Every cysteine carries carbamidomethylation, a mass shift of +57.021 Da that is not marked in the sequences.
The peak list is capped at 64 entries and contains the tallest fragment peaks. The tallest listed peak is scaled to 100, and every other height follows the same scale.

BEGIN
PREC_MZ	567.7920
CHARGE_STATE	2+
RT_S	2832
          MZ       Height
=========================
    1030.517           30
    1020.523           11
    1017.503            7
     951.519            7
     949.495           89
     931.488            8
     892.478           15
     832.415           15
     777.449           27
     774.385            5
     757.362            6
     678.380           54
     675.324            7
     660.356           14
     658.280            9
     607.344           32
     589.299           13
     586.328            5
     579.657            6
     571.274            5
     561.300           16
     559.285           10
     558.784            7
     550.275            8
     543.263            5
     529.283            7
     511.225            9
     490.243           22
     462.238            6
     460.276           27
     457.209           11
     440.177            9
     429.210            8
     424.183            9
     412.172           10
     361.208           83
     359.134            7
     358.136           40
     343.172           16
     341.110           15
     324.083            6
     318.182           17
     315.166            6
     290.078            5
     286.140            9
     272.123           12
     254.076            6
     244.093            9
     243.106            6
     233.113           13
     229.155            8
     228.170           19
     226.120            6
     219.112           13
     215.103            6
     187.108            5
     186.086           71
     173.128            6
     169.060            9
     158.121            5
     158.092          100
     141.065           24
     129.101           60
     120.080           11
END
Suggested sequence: NAGDVAFVKDV 99%
Modified residues: none; Calculated monoisotopic mass: 1133.5717 Da; Precursor mass error: -2.0 ppm; Matched intensity: 68%; Protein's organism: Homo sapiens
Peaks accounted for:
| m/z | ion |
|---|---|
| 233.113 | y2 |
| 361.208 | y3 |
| 460.276 | y4 |
| 607.344 | y5 |
| 678.380 | y6 |
| 777.449 | y7 |
| 892.478 | y8 |
| 949.495 | y9 |
| 1020.523 | y10 |
| 186.086 | b2 |
| 243.106 | b3 |
| 358.136 | b4 |
| 457.209 | b5 |
| 774.385 | b8 |
| 1017.503 | b10 |
| 215.103 | y2-H2O |
| 931.488 | y9-H2O |
| 169.060 | b2-NH3 |
| 341.110 | b4-NH3 |
| 440.177 | b5-NH3 |
| 658.280 | b7-NH3 |
| 158.092 | a2 |
| 429.210 | a5 |
| 558.784 | precursor-H2O++ |
| 559.285 | precursor-NH3++ |
| 219.112 | internal-AF |
| 228.170 | internal-VK |
| 244.093 | internal-AGD |
| 272.123 | internal-GDV |
| 286.140 | internal-DVA |
| 318.182 | internal-VAF |
| 120.080 | Imm-F |

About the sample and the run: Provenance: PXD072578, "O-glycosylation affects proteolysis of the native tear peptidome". Sample from Homo sapiens. Experimental condition: material: tear fluid; extract: endogenous peptides (10 kDa filtrate). The samples were not digested with a protease. Which instrument and fragmentation? Orbitrap Eclipse and HCD.